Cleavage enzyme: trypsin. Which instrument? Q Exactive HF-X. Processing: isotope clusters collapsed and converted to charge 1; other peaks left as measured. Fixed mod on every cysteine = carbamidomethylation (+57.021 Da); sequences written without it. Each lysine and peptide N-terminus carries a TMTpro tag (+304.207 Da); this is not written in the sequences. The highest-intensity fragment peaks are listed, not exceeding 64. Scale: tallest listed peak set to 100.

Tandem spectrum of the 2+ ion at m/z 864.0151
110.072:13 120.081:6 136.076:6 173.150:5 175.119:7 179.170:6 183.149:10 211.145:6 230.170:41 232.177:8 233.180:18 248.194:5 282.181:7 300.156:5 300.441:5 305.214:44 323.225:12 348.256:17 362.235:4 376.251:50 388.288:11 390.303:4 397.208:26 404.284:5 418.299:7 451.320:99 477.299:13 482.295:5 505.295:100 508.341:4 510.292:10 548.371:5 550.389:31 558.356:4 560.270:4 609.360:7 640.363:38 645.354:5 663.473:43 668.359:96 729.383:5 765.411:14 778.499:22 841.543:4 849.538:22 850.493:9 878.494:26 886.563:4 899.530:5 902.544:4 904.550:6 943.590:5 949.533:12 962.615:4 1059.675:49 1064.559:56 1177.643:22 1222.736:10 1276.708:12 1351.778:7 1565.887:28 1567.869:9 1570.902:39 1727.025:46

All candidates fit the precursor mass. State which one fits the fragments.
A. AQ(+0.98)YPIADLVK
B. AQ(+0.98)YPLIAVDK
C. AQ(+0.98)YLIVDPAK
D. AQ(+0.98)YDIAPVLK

A
In terms of matched b and y ions, the counts are 18 for A, 12 for B, 8 for C and 10 for D.

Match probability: 0.99
Ion assignments: b_2 at 505.30 | y_1 at 451.32 | b_3 at 668.36 | b_7 at 1064.56 | b_1 at 376.25 | y_7 at 1059.68 | parent at 1727.03 | cleaved tag at 305.21 | y_3 at 663.47 | a_3 at 640.36 | y_2 at 550.39 | b_5 at 878.49 | PIAD internal at 397.21 | b_8 at 1177.64 | y_4 at 778.50 | y_5 at 849.54 | a_1 at 348.26 | b_4 at 765.41 | a_2 at 477.30 | b_9 at 1276.71 | b_6 at 949.53 | y_8 at 1222.74 | PI-CO internal at 183.15 | PIADL internal at 510.29 | PIADLV internal at 609.36 | y_9 at 1351.78 | PIA internal at 282.18 | imm(Y) at 136.08 | PI internal at 211.15 | IAD internal at 300.16 | y_6 at 962.62